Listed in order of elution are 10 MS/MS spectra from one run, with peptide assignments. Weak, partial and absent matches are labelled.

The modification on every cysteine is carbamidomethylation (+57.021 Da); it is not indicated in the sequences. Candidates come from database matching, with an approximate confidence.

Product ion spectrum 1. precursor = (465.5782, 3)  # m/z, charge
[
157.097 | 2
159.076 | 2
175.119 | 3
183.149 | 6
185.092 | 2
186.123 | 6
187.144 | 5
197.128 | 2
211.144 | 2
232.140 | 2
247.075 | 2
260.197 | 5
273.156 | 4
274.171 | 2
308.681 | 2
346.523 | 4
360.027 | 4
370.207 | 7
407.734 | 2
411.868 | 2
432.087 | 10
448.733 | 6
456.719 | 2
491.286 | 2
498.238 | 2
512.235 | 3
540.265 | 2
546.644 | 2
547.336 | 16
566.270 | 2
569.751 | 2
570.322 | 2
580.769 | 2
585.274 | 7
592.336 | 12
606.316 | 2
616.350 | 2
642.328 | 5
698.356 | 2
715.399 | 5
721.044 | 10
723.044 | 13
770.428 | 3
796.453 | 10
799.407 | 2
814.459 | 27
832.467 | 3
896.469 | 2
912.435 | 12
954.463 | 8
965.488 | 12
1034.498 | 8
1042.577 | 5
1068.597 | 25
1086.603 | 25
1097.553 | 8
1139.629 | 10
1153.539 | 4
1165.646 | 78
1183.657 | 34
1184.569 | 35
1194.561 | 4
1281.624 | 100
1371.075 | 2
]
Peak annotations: 547.34 (y4) | 274.17 (y4^2) | 912.44 (y7 +PTS(ph)) | 456.72 (y7^2) | 1097.55 (y9 +GK) | 1184.57 (y10 +S) | 1281.62 (y11 +P) | 211.14 (b2 +LP) | 616.35 (y5-98) | 308.68 (y5-98^2) | 814.46 (y7-98) | 407.73 (y7-98^2) | 540.27 (y9-18^2) | 1086.60 (y10-98) | 1183.66 (y11-98) | 592.34 (y11-98^2) | 183.15 (a2) | 157.10 (internal PS-28) | 185.09 (internal PS) | 186.12 (internal GK) | 273.16 (internal SGK) | 370.21 (internal PSGK)
Top candidate: LPSGKPTS(ph)PFRK
ID confidence: near certain
Modifications: phosphorylation on S8 | Theoretical neutral mass: 1393.7119 Da | Error: +0.6 ppm | Order taken from the database: G4-K5, P6-S8, P9-K12

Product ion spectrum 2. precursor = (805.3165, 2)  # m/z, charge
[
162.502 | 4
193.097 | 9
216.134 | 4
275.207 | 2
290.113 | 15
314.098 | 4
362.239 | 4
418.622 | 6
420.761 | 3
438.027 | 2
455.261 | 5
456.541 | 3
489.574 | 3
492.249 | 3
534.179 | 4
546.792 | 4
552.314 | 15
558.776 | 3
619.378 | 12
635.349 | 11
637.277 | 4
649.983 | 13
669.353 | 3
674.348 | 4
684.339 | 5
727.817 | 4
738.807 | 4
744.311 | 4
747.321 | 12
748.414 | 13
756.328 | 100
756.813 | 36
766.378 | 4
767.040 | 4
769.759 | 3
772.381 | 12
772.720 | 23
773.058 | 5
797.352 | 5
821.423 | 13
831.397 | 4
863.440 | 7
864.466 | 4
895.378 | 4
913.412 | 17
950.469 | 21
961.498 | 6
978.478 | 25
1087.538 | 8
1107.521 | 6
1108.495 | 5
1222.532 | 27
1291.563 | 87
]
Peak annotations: 275.21 (y2 +KK) | 362.24 (y3 +S) | 619.38 (y6 +SGL) | 748.41 (y7 +E) | 863.44 (y8 +D) | 978.48 (y9 +D) | 1107.52 (y10 +E) | 1222.53 (y11 +D) | 1291.56 (y12-98) | 727.82 (y13-98^2) | 290.11 (b3-98) | 534.18 (b5-98) | 193.10 (a2) | 756.33 (prec-98^2) | 216.13 (internal SK)
Top candidate: GYS(ph)DEDDESGLSKK
ID confidence: near certain
Modifications: phosphorylation on S3 | Theoretical neutral mass: 1608.6192 Da | Error: -0.5 ppm | Order taken from the database: G1-S3, S9-L11

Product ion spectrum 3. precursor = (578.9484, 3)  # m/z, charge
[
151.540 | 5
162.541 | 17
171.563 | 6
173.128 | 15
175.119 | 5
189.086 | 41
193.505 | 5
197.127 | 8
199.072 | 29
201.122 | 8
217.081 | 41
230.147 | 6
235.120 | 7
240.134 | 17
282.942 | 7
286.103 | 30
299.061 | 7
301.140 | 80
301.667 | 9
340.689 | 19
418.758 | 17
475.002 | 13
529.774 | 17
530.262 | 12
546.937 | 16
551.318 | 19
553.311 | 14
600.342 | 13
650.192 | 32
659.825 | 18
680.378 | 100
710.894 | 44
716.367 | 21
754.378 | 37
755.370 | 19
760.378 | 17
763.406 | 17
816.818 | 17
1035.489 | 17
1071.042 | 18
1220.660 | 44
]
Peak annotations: 680.38 (y6) | 340.69 (y6^2) | 659.83 (y11^2) | 716.37 (y12^2 +L) | 217.08 (b2 +DT) | 763.41 (y7-98) | 553.31 (y10-98^2) | 1220.66 (y11-98) | 710.89 (y13-98^2) | 199.07 (b2-18) | 286.10 (b3-18) | 189.09 (a2) | 173.13 (internal SL-28) | 201.12 (internal SL)
Top candidate: DTSLDTKLT(ph)PEAHVK
ID confidence: very likely
Modifications: phosphorylation on T9 | Theoretical neutral mass: 1733.8237 Da | Error: -0.2 ppm | Order taken from the database: D1-T2, D5-T9, P10-K15

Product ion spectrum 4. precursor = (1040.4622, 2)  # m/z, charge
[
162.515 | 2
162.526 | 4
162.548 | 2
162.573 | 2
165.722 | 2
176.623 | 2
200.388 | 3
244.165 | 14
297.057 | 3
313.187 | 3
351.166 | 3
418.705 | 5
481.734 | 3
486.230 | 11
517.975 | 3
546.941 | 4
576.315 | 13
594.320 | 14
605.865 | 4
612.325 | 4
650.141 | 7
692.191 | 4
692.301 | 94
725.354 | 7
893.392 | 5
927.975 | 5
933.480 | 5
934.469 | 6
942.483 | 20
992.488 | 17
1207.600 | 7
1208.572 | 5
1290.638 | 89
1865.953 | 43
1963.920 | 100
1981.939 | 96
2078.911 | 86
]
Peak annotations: 244.17 (y2 +PK) | 692.30 (y6) | 486.23 (b4) | 725.35 (b7 +PAA) | 1207.60 (b12) | 313.19 (y3-98) | 594.32 (y6-98) | 1290.64 (b13-98)
Top candidate: AEERPAAPGLSQT(ph)PPSS(ph)PK
ID confidence: likely
Other possibilities: AEERPAAPGLSQT(ph)PPS(ph)SPK (long shot)
The doubt is over which residue is modified.
Protein match: non-specific serine/threonine protein kinase (aak1b, A0A6P6KXD2) | Protein positions: 532-550

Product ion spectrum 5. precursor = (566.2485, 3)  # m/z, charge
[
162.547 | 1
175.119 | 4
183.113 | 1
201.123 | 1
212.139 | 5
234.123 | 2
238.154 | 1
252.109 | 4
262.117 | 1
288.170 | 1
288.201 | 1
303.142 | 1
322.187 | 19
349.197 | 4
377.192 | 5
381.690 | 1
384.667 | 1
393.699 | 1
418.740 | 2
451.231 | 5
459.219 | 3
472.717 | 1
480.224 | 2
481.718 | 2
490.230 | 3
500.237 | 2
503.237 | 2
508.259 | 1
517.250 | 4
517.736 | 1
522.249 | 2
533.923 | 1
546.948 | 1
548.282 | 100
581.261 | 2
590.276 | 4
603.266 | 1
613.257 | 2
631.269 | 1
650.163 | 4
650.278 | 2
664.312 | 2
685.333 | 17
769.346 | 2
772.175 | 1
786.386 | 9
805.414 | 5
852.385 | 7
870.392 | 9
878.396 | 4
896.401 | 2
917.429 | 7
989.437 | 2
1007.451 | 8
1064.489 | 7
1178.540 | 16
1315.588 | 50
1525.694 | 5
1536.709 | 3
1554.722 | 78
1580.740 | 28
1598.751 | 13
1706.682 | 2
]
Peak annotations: 175.12 (y1 +R) | 322.19 (y2 +F) | 451.23 (y3 +E) | 548.28 (y4 +P) | 685.33 (y5 +H) | 786.39 (y6 +T) | 393.70 (y6^2) | 917.43 (y7 +M) | 459.22 (y7^2) | 1064.49 (y8 +F) | 1178.54 (y9 +N) | 1315.59 (y10 +H) | 581.26 (y9-17^2) | 234.12 (internal NF-28) | 252.11 (internal HN) | 262.12 (internal NF)
Top candidate: TS(ph)IHNFMTHPEFR
ID confidence: likely
Other possibilities: T(ph)SIHNFMTHPEFR (long shot)
The doubt is over which residue is modified.

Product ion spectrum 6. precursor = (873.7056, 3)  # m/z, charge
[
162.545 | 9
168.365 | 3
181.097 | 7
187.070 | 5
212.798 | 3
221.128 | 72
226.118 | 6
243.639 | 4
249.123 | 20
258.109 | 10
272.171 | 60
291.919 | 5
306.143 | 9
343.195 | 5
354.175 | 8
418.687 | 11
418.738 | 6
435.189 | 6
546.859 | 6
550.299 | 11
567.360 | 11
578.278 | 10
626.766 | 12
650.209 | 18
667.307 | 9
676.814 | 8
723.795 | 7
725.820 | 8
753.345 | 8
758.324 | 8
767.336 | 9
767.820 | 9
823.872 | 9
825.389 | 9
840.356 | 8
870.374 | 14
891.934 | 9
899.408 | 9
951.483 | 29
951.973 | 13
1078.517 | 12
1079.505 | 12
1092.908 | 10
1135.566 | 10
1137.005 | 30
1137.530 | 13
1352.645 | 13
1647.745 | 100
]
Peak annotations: 272.17 (y2 +PR) | 626.77 (y11^2) | 725.82 (y13^2 +PT) | 249.12 (b2 +TF) | 306.14 (b3 +G) | 435.19 (b4 +E) | 1352.65 (y13-98) | 676.81 (y13-98^2) | 767.34 (y14-98^2) | 823.87 (y15-98^2) | 1137.01 (y21-98^2) | 221.13 (a2) | 354.18 (internal PQQ)
Top candidate: TFGESPQQLT(ph)PTPTEGDGEKS(ph)PR
ID confidence: likely

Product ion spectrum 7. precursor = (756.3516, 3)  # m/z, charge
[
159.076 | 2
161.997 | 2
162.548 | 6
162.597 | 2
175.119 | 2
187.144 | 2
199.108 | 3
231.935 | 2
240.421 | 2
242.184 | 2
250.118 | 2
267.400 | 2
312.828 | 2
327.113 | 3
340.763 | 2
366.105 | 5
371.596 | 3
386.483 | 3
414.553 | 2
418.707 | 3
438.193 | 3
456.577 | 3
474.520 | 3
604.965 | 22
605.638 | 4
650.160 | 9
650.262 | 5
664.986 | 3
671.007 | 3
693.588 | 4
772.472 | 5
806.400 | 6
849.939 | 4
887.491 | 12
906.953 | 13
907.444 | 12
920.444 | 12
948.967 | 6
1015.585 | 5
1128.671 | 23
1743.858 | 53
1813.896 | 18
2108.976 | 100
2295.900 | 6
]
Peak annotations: 772.47 (y6) | 887.49 (y7 +D) | 1015.59 (y8 +K) | 1128.67 (y9 +I) | 1743.86 (y14) | 2108.98 (y17 +PTS(ph)) | 159.08 (b2 +SA) | 906.95 (y15-98^2) | 199.11 (internal PT) | 242.18 (internal IK) | 366.11 (internal PTS(ph))
Top candidate: SAPTS(ph)PCDQDIKDLENIRK
ID confidence: very likely
Modifications: phosphorylation on S5 | Theoretical neutral mass: 2266.0301 Da | Error: +1.3 ppm | Protein match: Protein kinase C (prkceb, A0A6P6L6S4) | Protein positions: 347-365 | Order taken from the database: S1-A2, P3-S5, P6-D10, L14-K19

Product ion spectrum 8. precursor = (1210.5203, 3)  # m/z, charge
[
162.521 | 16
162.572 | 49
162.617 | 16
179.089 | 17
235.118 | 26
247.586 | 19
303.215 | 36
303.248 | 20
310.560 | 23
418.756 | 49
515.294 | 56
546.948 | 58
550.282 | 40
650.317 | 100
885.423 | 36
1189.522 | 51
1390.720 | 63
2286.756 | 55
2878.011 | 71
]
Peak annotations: 303.22 (y2 +KR) | 515.29 (y4 +PD) | 550.28 (b5) | 1390.72 (b13)
Top candidate: MLPHAPGVQM(ox)QAIPEDAVQEDS(ph)GDEEEDPDKR
ID confidence: toss-up

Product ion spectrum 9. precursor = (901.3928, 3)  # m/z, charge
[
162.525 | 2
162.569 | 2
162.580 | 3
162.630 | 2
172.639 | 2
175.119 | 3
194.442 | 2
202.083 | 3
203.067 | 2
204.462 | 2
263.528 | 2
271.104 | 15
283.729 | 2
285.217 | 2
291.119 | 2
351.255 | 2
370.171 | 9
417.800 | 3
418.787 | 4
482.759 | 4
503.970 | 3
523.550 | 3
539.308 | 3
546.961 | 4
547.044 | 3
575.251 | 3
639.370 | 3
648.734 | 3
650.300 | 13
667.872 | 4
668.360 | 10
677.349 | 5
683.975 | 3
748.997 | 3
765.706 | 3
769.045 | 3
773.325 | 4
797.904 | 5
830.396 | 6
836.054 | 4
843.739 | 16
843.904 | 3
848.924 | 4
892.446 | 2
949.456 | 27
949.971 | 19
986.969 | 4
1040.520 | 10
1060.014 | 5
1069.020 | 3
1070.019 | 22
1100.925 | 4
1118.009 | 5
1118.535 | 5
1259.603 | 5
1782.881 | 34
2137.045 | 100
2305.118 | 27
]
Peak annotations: 175.12 (y1 +R) | 482.76 (y8^2) | 539.31 (y9^2 +I) | 639.37 (y11^2 +SI) | 667.87 (y12^2 +G) | 797.90 (y14^2 +ME) | 1782.88 (y16 +ST) | 949.46 (y17^2 +D) | 1118.01 (y20^2 +GS(ph)L) | 202.08 (b2 +SN) | 1040.52 (y19-98^2) | 2137.05 (y20-98) | 1069.02 (y20-98^2) | 271.10 (b3-98) | 370.17 (b4-98) | 203.07 (internal DS)
Top candidate: SNS(ph)VGS(ph)LDSTMEGSIISSPRPHQR
ID confidence: likely
Other possibilities: S(ph)NSVGS(ph)LDSTMEGSIISSPRPHQR (long shot)
The doubt is over which residue is modified.
Protein match: IQ motif and SEC7 domain-containing protein 1-like isoform X3 (LOC113070736, A0A6P6MTE8) | Protein positions: 1096-1119

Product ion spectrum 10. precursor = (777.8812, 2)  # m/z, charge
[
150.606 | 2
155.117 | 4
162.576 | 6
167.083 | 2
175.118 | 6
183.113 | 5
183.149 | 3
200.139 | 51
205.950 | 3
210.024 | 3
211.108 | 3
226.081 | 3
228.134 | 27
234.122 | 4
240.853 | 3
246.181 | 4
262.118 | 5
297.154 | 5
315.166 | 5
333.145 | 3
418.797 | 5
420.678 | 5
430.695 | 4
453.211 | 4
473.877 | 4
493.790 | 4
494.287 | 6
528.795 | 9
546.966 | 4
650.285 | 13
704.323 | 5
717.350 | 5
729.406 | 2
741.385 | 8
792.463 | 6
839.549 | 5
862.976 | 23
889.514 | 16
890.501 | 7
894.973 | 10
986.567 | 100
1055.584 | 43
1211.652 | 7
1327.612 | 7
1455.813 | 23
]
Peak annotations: 246.18 (y2 +VK) | 792.46 (y7) | 889.51 (y8 +P) | 986.57 (y9 +P) | 493.79 (y9^2) | 228.13 (b2 +NI) | 315.17 (b3 +S) | 1055.58 (y10-98) | 211.11 (b2-17) | 297.15 (b3-18) | 200.14 (a2)
Top candidate: NISSS(ph)PPGYNLVVK
ID confidence: very likely
Other possibilities: NISS(ph)SPPGYNLVVK (long shot)
The doubt is over which residue is modified.
Modifications: phosphorylation on S5 | Theoretical neutral mass: 1553.7491 Da | Error: -0.8 ppm | Order taken from the database: N1-I2, S4-S5, G8-V12, V13-K14

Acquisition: Species sampled: Carassius carassius. Protease: trypsin. Mass spectrometer: Q Exactive.